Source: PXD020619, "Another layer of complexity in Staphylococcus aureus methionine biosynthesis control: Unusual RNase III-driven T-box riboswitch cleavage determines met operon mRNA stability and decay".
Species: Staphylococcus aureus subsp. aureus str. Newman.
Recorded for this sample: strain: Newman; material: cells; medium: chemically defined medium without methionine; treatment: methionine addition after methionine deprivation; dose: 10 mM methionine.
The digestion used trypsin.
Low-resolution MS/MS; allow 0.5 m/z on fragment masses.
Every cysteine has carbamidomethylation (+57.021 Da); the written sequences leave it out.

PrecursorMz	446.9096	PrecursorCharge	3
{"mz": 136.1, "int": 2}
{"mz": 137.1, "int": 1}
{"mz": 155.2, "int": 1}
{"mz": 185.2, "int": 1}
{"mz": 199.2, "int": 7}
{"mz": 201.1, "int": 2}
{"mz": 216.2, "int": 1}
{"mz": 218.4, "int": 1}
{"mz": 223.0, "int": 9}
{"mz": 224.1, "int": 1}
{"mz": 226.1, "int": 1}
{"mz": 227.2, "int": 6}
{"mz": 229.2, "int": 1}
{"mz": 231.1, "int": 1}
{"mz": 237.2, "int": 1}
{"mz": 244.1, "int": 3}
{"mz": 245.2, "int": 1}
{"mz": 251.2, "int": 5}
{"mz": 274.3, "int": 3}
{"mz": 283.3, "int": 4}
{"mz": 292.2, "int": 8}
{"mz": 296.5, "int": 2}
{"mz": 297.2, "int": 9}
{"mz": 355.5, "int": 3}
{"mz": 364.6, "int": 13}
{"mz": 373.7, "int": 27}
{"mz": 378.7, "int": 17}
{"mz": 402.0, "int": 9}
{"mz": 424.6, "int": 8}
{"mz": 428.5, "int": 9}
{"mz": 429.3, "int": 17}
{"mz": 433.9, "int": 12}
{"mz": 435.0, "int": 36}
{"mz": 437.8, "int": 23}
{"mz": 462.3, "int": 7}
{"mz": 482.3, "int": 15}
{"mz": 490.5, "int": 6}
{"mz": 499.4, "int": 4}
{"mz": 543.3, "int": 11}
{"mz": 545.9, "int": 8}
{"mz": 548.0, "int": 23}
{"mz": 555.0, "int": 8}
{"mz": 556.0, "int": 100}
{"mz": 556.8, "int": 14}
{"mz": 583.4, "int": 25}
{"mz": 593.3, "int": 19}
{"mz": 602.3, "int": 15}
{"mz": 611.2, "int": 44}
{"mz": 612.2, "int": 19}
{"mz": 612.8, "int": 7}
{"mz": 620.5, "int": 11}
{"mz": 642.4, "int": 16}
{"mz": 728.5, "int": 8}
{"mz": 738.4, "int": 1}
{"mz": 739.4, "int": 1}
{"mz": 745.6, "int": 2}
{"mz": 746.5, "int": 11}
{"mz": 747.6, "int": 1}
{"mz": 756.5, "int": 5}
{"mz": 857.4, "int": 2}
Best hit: VK[Label:13C(6)15N(2)]DLEYTNHLV
Confidence in the match: 0.99
Mass error: -0.1 ppm; Explained intensity: 38%; Cleavages seen: 6 of 10; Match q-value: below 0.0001; From protein: Aldo/keto reductase family protein (NWMN_1408, A0A0H3K8Q3); Protein positions: 292-302; Protein's organism: Staphylococcus aureus; Order not shown by the fragments: K2-E5, N8-H9
Peak assignments: [(283.3, "y5-18^2"), (292.2, "y5^2"), (297.2, "b5^2"), (373.7, "y6^2"), (378.7, "b6^2"), (429.3, "b7^2 or y7-18^2"), (482.3, "y4"), (543.3, "y9-18^2"), (545.9, "b9-18^2"), (555.0, "b9^2"), (583.4, "y5"), (593.3, "b5"), (611.2, "b10^2"), (620.5, "y10^2"), (746.5, "y6"), (747.6, "y6+i"), (756.5, "b6")]